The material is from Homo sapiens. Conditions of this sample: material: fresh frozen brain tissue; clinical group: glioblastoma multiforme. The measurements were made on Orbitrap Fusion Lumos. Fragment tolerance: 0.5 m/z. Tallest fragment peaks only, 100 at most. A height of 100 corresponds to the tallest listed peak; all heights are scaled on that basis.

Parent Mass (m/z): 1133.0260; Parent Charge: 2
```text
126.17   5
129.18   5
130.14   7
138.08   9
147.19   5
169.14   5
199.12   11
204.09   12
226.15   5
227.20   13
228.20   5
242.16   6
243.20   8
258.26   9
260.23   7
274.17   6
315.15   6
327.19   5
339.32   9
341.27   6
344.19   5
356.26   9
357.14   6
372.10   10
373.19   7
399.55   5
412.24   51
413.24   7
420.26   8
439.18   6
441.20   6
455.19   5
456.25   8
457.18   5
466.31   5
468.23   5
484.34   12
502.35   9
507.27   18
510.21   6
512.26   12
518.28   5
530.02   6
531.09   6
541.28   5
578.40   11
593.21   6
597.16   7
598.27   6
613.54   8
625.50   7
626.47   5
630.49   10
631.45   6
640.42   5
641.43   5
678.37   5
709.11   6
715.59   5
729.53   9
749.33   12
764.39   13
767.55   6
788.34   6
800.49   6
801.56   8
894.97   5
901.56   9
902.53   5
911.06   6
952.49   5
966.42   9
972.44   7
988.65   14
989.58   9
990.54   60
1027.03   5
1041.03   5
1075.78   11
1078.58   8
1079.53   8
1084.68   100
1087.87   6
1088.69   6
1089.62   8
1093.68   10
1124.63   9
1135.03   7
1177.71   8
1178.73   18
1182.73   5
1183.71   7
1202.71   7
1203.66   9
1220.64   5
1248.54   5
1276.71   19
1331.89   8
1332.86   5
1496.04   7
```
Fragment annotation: y9 at 988.65 | y4-18 at 484.34 | b5-18 at 512.26 | b3 at 372.10 | y5 at 630.49 | y6 at 729.53 | y9 M+1 at 989.58 | y8 at 901.56 | y4 at 502.35 | y2-17 at 258.26 | y12 at 1331.89 | y1-17 at 130.14 | y11 at 1202.71 | b2 at 315.15 | b4-18 at 441.20 | y7 at 800.49 | y1 at 147.19 | y12 M+1 at 1332.86 | y1-18 at 129.18 | y8 M+1 at 902.53 | a3 at 344.19
Proposed peptide: Y(+79.97)AGSALQYEDVSTAVQNLQK [uncertain, 50%] or YAGS(+79.97)ALQYEDVSTAVQNLQK [uncertain, 45%]
Organism: Homo sapiens